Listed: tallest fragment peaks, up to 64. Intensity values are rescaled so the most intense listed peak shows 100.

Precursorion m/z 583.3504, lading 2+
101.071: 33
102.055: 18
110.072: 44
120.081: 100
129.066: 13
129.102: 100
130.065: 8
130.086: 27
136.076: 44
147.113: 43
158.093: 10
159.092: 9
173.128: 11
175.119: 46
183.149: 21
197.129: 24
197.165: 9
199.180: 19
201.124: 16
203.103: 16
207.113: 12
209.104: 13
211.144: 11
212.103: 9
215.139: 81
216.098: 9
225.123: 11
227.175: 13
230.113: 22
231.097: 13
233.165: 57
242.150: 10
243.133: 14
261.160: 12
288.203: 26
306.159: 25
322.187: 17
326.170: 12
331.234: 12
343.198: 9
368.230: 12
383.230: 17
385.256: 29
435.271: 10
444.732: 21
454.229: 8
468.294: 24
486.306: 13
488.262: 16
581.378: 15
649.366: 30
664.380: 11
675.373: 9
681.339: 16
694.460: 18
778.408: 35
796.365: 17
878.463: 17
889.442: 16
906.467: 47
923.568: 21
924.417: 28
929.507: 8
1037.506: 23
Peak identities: [(147.11, "y1 +K"), (331.23, "y3 +AI"), (468.29, "y4 +H"), (581.38, "y5 +I"), (694.46, "y6 +L"), (923.57, "y8 +TQ"), (243.13, "b2 +EI"), (129.10, "y1-H2O"), (130.09, "y1-NH3"), (225.12, "b2-H2O"), (326.17, "b3-H2O"), (454.23, "b4-H2O"), (102.06, "a1"), (215.14, "a2"), (322.19, "int. IHA"), (343.20, "int. ITQ"), (435.27, "int. LIHA"), (101.07, "immonium Q"), (110.07, "immonium H")]
Possible identities:
- EITQLIHAIK (0.99)
Mods: none
Calculated monoisotopic mass: 1164.6867 Da
Explained intensity: 35%
Bonds covered: 6 of 9
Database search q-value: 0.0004
Protein match: Translation initiation factor eIF2B subunit beta (eIF2Bbeta, O76863)
Neutral mass: 1164.686 Da

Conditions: The sample was sourced from Drosophila melanogaster. Proteins were proteolysed with trypsin. Spectra from Q Exactive, fragmentation method HCD.